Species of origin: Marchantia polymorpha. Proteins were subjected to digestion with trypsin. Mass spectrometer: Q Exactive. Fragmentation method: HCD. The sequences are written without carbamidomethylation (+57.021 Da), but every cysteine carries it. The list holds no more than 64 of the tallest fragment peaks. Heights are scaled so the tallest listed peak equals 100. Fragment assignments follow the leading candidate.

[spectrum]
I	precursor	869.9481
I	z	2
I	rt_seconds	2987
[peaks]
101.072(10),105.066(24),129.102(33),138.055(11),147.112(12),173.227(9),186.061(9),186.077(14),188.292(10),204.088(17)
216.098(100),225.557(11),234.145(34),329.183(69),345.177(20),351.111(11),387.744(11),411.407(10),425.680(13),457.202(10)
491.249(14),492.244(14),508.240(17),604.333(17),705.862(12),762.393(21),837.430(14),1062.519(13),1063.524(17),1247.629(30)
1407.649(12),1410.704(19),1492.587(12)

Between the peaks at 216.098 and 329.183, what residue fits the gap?
With a residue mass of 113.084, leucine or isoleucine (L/I) matches the gap of 113.085.

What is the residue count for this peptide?
It contains 15 residues.

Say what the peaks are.
y1 +K (147.112) | y2 +S (234.145) | y4 +QE (491.249) | y5 +I (604.333) | y9 (1062.519) | y11 +GK (1247.629) | y12 +Y (1410.704) | y12(2+) (705.862) | y13(2+) +L (762.393) | b2 +SQ (216.098) | b3 +L (329.183) | b4 +Y (492.244) | y1-18 (129.102) | y3-18 (345.177) | Imm-Q (101.072) | y9 iso1 (1063.524)

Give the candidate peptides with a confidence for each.
SQLYGKTEEVIQESK, very high

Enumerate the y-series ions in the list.
y1, y2, y4, y5, y9, y11, y12 and y13.

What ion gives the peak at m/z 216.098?
At m/z 216.098: b2, corresponding to the first 2 residues (SQ), charge 1+.